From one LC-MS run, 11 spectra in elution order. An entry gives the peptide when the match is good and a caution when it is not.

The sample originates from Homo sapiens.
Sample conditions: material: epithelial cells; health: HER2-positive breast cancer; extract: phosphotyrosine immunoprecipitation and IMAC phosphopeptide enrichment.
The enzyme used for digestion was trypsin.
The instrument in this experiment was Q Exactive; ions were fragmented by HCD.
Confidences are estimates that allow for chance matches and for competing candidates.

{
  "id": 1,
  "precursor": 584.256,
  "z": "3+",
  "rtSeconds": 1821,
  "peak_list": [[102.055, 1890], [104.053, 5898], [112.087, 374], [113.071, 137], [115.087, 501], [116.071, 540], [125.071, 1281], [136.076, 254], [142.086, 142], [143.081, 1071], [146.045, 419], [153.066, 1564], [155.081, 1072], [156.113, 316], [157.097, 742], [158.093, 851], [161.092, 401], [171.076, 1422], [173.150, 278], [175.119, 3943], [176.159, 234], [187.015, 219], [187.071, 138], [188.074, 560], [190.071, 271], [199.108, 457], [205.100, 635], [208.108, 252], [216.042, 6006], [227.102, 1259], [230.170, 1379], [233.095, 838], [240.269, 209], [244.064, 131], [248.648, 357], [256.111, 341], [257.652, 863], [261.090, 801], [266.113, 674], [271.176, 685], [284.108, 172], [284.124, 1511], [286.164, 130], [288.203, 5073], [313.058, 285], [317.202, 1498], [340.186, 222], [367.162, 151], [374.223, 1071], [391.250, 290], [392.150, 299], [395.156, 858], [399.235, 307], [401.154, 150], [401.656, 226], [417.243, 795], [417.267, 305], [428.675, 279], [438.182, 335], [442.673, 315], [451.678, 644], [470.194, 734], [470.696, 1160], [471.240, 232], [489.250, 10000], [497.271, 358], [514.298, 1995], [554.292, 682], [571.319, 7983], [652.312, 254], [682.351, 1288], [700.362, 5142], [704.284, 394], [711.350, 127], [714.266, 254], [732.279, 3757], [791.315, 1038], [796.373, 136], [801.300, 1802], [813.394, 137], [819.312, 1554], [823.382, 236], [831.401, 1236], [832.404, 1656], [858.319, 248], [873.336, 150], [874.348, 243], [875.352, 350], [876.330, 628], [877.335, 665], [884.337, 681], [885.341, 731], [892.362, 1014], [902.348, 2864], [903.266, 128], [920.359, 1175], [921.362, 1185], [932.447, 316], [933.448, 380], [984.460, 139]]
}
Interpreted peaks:
  175.119 y1+ +R
  288.203 y2+ +L
  417.243 y3+ +E
  514.298 y4+ +P
  257.652 y4++
  571.319 y5+ +G
  286.164 y5++
  700.362 y6+ +E
  831.401 y7+ +M
  932.447 y8+ +T
  317.202 b1+ +(tmt)-S
  374.223 b2+ +G
  489.250 b3+ +D
  732.279 b4+ +Y(ph)
  819.312 b5+ +S
  920.359 b6+ +T
  158.093 y1-NH3+
  271.176 y2-NH3+
  399.235 y3-H2O+
  497.271 y4-NH3+
  248.648 y4-H2O++
  554.292 y5-NH3+
  682.351 y6-H2O+
  813.394 y7-H2O+
  471.240 b3-H2O+
  714.266 b4-H2O+
  801.300 b5-H2O+
  902.348 b6-H2O+
  704.284 a4+
  791.315 a5+
  892.362 a6+
  155.081 internal GP
  187.071 internal EG
  199.108 internal PE-CO
  205.100 internal TM-CO
  227.102 internal PE
  233.095 internal TM
  261.090 internal ME
  266.113 internal EGP-H2O
  284.124 internal EGP
  340.186 internal PEL
  102.055 immonium E
  104.053 immonium M
  112.087 immonium R-NH3
  136.076 immonium Y
  216.042 immonium Y(ph)
  230.170 cleaved tag
  921.362 b6+ isotope
Sequence: (tmt)-SGDY(ph)STMEGPELR (0.99)
Share of listed intensity explained: 78%; Measured neutral mass: 1749.746 Da

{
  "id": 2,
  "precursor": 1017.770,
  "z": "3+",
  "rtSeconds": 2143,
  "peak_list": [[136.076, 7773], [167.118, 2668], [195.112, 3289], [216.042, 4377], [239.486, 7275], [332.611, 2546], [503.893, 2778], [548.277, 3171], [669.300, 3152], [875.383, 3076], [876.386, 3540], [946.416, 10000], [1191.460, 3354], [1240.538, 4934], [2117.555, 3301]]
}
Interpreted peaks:
  548.277 y5+
  1240.538 y11+
  669.300 y12++ +P
  875.383 b5+
  946.416 b6+ +A
  167.118 internal PP-CO
  195.112 internal PP
  136.076 immonium Y
  216.042 immonium Y(ph)
Sequence: (tmt)-EEEEEAYY(ph)PPAPPPYSETDSQASR (0.30); or (tmt)-EEEEEAY(ph)YPPAPPPYSETDSQASR (0.30)
Same sequence; the site is what is uncertain.
Measured neutral mass: 3050.288 Da

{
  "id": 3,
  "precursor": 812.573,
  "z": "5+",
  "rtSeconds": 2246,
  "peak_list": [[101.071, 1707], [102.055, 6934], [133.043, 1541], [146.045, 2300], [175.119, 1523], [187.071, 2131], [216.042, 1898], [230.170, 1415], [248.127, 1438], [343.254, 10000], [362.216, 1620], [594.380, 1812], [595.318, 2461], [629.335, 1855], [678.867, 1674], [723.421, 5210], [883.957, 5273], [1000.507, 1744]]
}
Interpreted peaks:
  175.119 y1+ +R
  678.867 y12++
  595.318 y16+++
  343.254 b1+ +(tmt)-L
  594.380 b4+ +PPG
  723.421 b5+ +E
  883.957 y16-NH3++
  187.071 internal GE
  101.071 immonium Q
  102.055 immonium E
  133.043 immonium C(cam)
  216.042 immonium Y(ph)
  230.170 cleaved tag
Sequence: (tmt)-LPPGEQC(cam)EGEEDTEY(ph)MTPSSRPLRPLDTSQSSR (0.25); or (tmt)-LPPGEQC(cam)EGEEDTEYMT(ph)PSSRPLRPLDTSQSSR (0.10); or (tmt)-LPPGEQC(cam)EGEEDTEYMTPS(ph)SRPLRPLDTSQSSR (0.05); or (tmt)-LPPGEQC(cam)EGEEDT(ph)EYMTPSSRPLRPLDTSQSSR (0.05)
Same sequence; the site is what is uncertain.
Measured neutral mass: 4057.829 Da

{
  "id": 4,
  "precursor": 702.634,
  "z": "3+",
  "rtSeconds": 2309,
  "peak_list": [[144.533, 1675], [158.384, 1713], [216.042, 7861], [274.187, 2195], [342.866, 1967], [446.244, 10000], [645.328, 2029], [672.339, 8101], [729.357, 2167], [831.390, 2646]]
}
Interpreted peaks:
  274.187 y2+ +VR
  645.328 y5+ +NQE
  831.390 y7+ +DA
  446.244 b2+ +(tmt)-ES
  672.339 b4+ +PE
  729.357 b5+ +G
  216.042 immonium Y(ph)
Sequence: (tmt)-ESPEGSY(ph)TDDANQEVR (0.50); or (tmt)-ESPEGS(ph)YTDDANQEVR (0.20); or (tmt)-ESPEGSYT(ph)DDANQEVR (0.15)
Same sequence; the site is what is uncertain.
Measured neutral mass: 2104.880 Da

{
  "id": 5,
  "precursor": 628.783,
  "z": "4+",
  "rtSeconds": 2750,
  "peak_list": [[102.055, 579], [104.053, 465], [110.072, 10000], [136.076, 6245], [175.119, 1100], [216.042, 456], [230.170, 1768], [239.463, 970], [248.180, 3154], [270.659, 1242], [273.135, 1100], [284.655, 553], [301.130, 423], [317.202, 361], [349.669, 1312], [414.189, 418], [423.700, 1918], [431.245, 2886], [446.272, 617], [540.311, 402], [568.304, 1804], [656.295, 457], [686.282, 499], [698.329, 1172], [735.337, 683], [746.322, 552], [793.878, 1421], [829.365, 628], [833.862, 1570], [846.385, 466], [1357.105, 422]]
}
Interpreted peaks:
  656.295 y7++
  833.862 y10++ +PEE
  317.202 b1+ +(tmt)-S
  431.245 b2+ +N
  568.304 b3+ +H
  284.655 b3++
  423.700 b5++ +YD
  829.365 b5-NH3+
  540.311 a3+
  273.135 internal HY-CO
  301.130 internal HY
  102.055 immonium E
  110.072 immonium H
  136.076 immonium Y
  216.042 immonium Y(ph)
  230.170 cleaved tag
Sequence: (tmt)-SNHYDPEEDEEYY(ph)RK(tmt) (0.60); or (tmt)-SNHYDPEEDEEY(ph)YRK(tmt) (0.30)
Same sequence; the site is what is uncertain.
Measured neutral mass: 2511.103 Da

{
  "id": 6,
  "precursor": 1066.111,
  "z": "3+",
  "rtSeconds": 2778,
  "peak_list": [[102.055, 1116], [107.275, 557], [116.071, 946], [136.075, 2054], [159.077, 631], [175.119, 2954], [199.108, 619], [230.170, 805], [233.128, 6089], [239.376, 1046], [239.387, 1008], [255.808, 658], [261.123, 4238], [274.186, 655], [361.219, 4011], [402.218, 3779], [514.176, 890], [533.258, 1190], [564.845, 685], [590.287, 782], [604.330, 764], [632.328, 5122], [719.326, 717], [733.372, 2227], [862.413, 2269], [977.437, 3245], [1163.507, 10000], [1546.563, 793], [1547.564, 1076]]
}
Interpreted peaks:
  175.119 y1+ +R
  274.186 y2+ +V
  361.219 y3+ +S
  590.287 y5+ +ND
  719.326 y6+ +E
  1546.563 y12+
  402.218 b2+ +(tmt)-GD
  533.258 b3+ +M
  632.328 b4+ +V
  733.372 b5+ +T
  862.413 b6+ +E
  977.437 b7+ +D
  1163.507 b9+ +AD
  604.330 a4+
  233.128 internal PY-CO
  261.123 internal PY
  102.055 immonium E
  136.075 immonium Y
  230.170 cleaved tag
  1547.564 y12+ isotope
Sequence: (tmt)-GDMVTEDADPYVQPEDENY(ph)ENDSVR (0.85); or (tmt)-GDMVTEDADPY(ph)VQPEDENYENDSVR (0.10)
Same sequence; the site is what is uncertain.
Share of listed intensity explained: 88%; Measured neutral mass: 3195.311 Da

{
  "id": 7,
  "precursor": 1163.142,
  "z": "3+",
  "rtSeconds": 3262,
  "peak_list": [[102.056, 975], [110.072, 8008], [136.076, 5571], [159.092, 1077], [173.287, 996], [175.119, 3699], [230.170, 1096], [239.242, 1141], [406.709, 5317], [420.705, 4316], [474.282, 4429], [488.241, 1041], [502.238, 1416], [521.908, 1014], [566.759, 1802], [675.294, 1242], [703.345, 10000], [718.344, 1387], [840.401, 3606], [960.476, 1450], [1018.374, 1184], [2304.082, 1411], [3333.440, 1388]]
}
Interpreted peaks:
  175.119 y1+ +R
  474.282 y3+ +WI
  718.344 y5+ +ED
  960.476 y7+ +LE
  703.345 b4+
  840.401 b5+ +H
  420.705 b5++
  502.238 b6++ +Y
  566.759 b7++ +E
  102.056 immonium E
  110.072 immonium H
  136.076 immonium Y
  159.092 immonium W
  230.170 cleaved tag
Sequence: (tmt)-TEQDHYETDY(ph)TTGGESC(cam)DELEEDWIR (0.60); or (tmt)-TEQDHYET(ph)DYTTGGESC(cam)DELEEDWIR (0.10); or (tmt)-TEQDHYETDYTTGGES(ph)C(cam)DELEEDWIR (0.05); or (tmt)-TEQDHYETDYT(ph)TGGESC(cam)DELEEDWIR (0.05)
Same sequence; the site is what is uncertain.
Measured neutral mass: 3486.404 Da

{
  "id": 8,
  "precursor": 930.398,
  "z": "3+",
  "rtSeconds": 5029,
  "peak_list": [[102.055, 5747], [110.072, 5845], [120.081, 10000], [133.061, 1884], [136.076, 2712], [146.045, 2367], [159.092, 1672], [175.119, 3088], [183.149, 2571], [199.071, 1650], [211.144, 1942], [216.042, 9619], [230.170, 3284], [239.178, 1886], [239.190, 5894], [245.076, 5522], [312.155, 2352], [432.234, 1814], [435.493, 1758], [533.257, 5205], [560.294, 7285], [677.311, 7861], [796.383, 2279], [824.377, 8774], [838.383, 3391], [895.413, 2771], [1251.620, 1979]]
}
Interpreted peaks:
  175.119 y1+ +R
  432.234 y3+ +AW
  560.294 y4+ +Q
  838.383 y6+ +YD
  533.257 b3+ +(tmt)-GMD
  677.311 b5+ +SG
  824.377 b6+ +F
  895.413 b7+ +A
  796.383 a6+
  245.076 internal ED
  102.055 immonium E
  120.081 immonium F
  136.076 immonium Y
  159.092 immonium W
  216.042 immonium Y(ph)
  230.170 cleaved tag
Sequence: (tmt)-GMDSGFAGGEDEIY(ph)NVYDQAWR (0.85)
Share of listed intensity explained: 73%; Measured neutral mass: 2788.172 Da

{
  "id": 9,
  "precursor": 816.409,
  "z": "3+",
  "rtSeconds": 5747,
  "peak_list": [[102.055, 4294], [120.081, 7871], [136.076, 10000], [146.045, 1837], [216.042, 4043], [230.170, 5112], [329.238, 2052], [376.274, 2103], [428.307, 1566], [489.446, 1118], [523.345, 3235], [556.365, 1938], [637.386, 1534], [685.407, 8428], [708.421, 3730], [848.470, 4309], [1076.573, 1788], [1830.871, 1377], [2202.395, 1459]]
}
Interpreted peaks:
  376.274 y1+ +K(tmt)
  523.345 y2+ +F
  637.386 y3+ +N
  708.421 y4+ +A
  329.238 b1+ +(tmt)-V
  428.307 b2+ +V
  556.365 b3+ +Q
  685.407 b4+ +E
  848.470 b5+ +Y
  1076.573 b7+ +ID
  102.055 immonium E
  120.081 immonium F
  136.076 immonium Y
  216.042 immonium Y(ph)
  230.170 cleaved tag
Sequence: (tmt)-VVQEYIDAFSDY(ph)ANFK(tmt) (0.75); or (tmt)-VVQEYIDAFS(ph)DYANFK(tmt) (0.25)
Same sequence; the site is what is uncertain.
Measured neutral mass: 2446.205 Da

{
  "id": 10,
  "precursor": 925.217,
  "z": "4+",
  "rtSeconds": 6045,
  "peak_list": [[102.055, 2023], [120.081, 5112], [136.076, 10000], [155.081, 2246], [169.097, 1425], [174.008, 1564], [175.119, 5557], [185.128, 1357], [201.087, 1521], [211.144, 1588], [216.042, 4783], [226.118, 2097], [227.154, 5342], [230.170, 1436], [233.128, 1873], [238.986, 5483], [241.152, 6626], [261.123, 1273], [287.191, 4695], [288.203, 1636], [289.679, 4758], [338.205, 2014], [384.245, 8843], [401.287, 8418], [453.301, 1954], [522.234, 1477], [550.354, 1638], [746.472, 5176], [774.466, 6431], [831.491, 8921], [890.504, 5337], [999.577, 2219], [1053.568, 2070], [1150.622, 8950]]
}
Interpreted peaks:
  175.119 y1+ +R
  288.203 y2+ +L
  401.287 y3+ +I
  890.504 y8+
  1053.568 y9+ +Y
  1150.622 y10+ +P
  287.191 b1+ +(tmt)-G
  384.245 b2+ +P
  774.466 b6+
  831.491 b7+ +G
  999.577 b9+ +PA
  453.301 a3+
  746.472 a6+
  155.081 internal GP
  169.097 internal PA
  185.128 internal LA
  201.087 internal AE
  226.118 internal QP
  233.128 internal PY-CO
  261.123 internal PY
  522.234 internal PYGGF
  102.055 immonium E
  120.081 immonium F
  136.076 immonium Y
  230.170 cleaved tag
Sequence: (tmt)-GPPPPVGPAGS(ph)GYSGGLALAEYDQPYGGFLDILR (0.25); or (tmt)-GPPPPVGPAGSGY(ph)SGGLALAEYDQPYGGFLDILR (0.25); or (tmt)-GPPPPVGPAGSGYSGGLALAEY(ph)DQPYGGFLDILR (0.25); or (tmt)-GPPPPVGPAGSGYS(ph)GGLALAEYDQPYGGFLDILR (0.10)
Same sequence; the site is what is uncertain.
Measured neutral mass: 3696.839 Da

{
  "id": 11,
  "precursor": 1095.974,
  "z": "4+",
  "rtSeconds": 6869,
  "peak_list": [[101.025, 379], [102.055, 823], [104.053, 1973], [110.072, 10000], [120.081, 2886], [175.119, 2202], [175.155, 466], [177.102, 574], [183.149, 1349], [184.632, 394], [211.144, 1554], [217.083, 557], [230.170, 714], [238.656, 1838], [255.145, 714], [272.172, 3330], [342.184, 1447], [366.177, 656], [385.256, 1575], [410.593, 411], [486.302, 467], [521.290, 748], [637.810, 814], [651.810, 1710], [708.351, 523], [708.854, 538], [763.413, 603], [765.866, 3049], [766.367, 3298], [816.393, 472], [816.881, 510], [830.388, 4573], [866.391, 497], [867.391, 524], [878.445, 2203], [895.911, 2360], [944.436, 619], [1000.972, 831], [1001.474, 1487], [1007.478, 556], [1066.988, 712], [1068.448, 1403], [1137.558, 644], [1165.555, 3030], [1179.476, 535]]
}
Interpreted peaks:
  175.119 y1+ +R
  272.172 y2+ +P
  385.256 y3+ +L
  486.302 y4+ +T
  866.391 y6+ +Y(ph)H
  1068.448 y8+ +SD
  521.290 b2+ +(tmt)-YQ
  763.413 b4+ +LE
  878.445 b5+ +D
  1007.478 b6+ +E
  1165.555 b8+ +SA
  651.810 b9++ +H
  708.351 b10++ +L
  765.866 b11++ +D
  830.388 b12++ +E
  895.911 b13++ +M
  944.436 b14++ +P
  1000.972 b15++ +L
  255.145 y2-NH3+
  1179.476 y9-H2O+
  1137.558 a8+
  183.149 internal PL-CO
  211.144 internal PL
  217.083 internal ES
  342.184 internal MPL
  366.177 internal HLD
  102.055 immonium E
  104.053 immonium M
  110.072 immonium H
  120.081 immonium F
  230.170 cleaved tag
  708.854 b10++ isotope
  766.367 b11++ isotope
  867.391 y6+ isotope
  1001.474 b15++ isotope
Sequence: (tmt)-YQLEDESAHLDEMPLMMSEEGFENEESDY(ph)HTLPR (0.99)
Share of listed intensity explained: 90%; Measured neutral mass: 4379.867 Da